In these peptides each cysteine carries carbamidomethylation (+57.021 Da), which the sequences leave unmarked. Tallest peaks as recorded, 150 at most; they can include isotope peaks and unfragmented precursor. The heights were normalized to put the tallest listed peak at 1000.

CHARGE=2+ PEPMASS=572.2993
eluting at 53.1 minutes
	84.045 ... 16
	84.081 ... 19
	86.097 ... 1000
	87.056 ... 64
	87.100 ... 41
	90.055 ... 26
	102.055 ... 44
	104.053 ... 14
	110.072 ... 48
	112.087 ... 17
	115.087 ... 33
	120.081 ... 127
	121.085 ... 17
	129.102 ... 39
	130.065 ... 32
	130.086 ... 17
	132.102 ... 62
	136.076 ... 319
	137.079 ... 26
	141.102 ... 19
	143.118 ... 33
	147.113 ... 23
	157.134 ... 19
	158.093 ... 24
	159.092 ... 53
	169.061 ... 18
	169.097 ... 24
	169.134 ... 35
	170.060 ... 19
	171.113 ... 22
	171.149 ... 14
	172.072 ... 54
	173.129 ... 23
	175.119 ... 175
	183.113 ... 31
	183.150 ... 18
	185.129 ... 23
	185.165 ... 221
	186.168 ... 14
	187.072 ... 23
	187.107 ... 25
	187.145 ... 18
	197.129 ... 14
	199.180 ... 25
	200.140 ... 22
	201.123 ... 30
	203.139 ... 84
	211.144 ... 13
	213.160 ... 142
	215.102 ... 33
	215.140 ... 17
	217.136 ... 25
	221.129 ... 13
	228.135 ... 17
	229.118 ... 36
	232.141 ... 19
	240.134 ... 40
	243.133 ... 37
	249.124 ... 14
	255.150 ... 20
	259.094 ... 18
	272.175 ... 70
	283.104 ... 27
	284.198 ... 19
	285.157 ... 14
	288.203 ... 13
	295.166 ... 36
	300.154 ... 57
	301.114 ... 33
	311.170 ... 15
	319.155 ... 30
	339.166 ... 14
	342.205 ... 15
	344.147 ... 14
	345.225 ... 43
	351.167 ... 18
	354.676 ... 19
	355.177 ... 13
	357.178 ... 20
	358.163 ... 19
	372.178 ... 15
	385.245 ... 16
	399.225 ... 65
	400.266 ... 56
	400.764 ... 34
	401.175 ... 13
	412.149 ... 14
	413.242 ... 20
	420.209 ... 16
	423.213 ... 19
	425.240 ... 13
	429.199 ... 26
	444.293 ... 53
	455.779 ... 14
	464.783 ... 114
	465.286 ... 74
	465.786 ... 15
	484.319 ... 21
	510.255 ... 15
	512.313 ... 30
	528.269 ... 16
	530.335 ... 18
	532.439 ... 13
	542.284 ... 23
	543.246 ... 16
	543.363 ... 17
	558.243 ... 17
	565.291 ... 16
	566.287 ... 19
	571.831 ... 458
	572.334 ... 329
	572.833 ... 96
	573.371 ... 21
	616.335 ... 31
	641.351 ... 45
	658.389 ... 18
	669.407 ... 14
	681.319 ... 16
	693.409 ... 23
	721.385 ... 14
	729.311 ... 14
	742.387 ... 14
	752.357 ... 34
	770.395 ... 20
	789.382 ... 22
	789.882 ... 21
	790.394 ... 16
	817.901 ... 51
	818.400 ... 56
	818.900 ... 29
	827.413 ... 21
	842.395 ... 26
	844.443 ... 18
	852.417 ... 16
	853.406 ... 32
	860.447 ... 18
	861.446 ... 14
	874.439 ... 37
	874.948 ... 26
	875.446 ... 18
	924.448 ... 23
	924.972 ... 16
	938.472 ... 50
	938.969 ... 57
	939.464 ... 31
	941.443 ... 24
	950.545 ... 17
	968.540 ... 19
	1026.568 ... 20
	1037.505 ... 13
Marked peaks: y1 +A (90.055); y2 +L (203.139); b2 +VL (213.160); b3 +A (284.198); b4 +D (399.225); b5 +L (512.313); b6 +E (641.351); b7 +E (770.395); b8 +G (827.413); y2-H2O (185.129); y3-NH3 (300.154); y4-NH3 (357.178); y8-H2O (842.395); a2 (185.165); EGN-H2O internal (283.104); GNL internal (285.157); EGN internal (301.114); DLE internal (358.163); LEE internal (372.178); LADL internal (413.242); ADLE internal (429.199); immonium E-H2O (84.045); immonium L/I (86.097); immonium N (87.056); immonium E (102.055); immonium L/I isotope (87.100); a2 isotope (186.168)
Peptide call: VLADLEEGNLA, 99%
Calculated mass: 1142.5819 Da
Matched intensity: 32%
Backbone bonds with an ion: 9 of 10
Protein match: L-lysine-epsilon aminotransferase (lat, Q0RHH1)
Taxon: Frankia alni
Precursor neutral mass: 1142.584 Da

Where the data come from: This one is from Frankia alni ACN14a. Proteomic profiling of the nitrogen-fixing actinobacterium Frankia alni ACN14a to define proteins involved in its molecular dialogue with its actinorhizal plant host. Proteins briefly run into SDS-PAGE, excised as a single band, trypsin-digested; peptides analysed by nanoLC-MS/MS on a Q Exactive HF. The protein sample was treated with trypsin for digestion.